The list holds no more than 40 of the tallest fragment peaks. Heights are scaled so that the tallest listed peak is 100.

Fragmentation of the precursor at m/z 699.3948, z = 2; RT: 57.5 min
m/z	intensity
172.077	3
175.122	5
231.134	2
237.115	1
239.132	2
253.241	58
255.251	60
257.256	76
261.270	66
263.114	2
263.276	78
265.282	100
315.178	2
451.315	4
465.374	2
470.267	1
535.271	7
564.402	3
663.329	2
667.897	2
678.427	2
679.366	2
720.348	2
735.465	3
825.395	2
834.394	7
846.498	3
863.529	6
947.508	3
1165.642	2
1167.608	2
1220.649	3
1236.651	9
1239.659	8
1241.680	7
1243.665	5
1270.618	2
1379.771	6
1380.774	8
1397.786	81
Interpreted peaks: 451.315 (y(1)) | 564.402 (y(2)) | 735.465 (y(4)) | 863.529 (y(5)) | 535.271 (b(2)) | 663.329 (b(3)) | 720.348 (b(4)) | 834.394 (b(5)) | 846.498 (y(5)-NH3) | 1397.786 (precursor)
Peptide call: (+304.21)-DDQGNLK(+304.21)
Confidence in the match: strong
Elemental formula: C47[13C]14H102N12[15N]4O20
Monoisotopic mass: 1396.7807 Da
Precursor error: -4.1 ppm
Intensity explained: 18%
Bond coverage: 5 of 6
Measured neutral mass: 1396.775 Da
Residues whose order the peaks leave open: D1-D2

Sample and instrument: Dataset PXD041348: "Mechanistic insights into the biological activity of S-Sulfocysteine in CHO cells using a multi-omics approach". The biological source of the sample is Cricetulus griseus. Sample details: run type: fraction series; strain: CHO-K1 GS; material: cells; extract: tryptic peptides, high pH reversed-phase fraction; fraction: fraction 1. Enzyme: trypsin. Measurements were performed with timsTOF Pro as the instrument.